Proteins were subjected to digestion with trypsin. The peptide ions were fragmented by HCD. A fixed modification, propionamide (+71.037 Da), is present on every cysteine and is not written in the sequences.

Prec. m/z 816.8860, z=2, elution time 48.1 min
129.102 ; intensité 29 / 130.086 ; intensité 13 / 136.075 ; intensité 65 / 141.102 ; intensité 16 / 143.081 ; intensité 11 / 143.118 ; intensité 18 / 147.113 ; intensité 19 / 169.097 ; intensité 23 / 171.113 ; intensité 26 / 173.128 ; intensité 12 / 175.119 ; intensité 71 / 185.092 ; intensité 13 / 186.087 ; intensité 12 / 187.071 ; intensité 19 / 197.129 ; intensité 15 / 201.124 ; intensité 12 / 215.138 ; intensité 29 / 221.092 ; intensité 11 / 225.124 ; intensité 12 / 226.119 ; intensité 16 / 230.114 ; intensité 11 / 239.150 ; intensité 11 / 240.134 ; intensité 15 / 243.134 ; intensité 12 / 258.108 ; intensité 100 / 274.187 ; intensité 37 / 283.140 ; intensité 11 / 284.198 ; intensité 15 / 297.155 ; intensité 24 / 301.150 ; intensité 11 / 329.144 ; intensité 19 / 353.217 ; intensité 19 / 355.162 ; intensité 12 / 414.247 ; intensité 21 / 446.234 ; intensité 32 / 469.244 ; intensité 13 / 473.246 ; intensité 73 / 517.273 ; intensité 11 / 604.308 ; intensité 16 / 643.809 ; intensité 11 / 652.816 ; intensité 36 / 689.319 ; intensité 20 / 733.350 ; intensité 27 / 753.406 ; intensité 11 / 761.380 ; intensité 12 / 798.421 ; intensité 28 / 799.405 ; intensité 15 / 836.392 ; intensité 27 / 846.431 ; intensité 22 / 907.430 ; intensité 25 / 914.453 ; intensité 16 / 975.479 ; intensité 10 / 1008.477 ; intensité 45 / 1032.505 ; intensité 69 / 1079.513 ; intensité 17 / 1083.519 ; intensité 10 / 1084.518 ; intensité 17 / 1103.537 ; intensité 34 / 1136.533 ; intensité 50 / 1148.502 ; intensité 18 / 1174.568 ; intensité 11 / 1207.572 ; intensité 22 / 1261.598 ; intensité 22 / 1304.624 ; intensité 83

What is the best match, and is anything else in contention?
ADAAPAGATAFTDGPSGR (confidence 99%)

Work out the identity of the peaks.
141.102 = AP-28 internal | 143.081 = AA internal | 169.097 = AP internal | 175.119 = y1 | 185.092 = PS internal | 187.071 = b2 | 226.119 = PAG internal | 230.114 = a3 | 240.134 = AAP internal | 258.108 = b3 | 297.155 = APAG internal | 301.150 = a4 | 329.144 = b4 | 355.162 = DAAP internal | 469.244 = PAGATA internal | 473.246 = y5 | 643.809 = y14-18^2+ | 652.816 = y14^2+ | 689.319 = y7 | 836.392 = y8 | 907.430 = y9 | 1008.477 = y10 | 1079.513 = y11 | 1136.533 = y12 | 1207.572 = y13 | 1304.624 = y14

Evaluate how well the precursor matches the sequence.
The theoretical m/z is 816.8843, which gives an error of +2.1 ppm.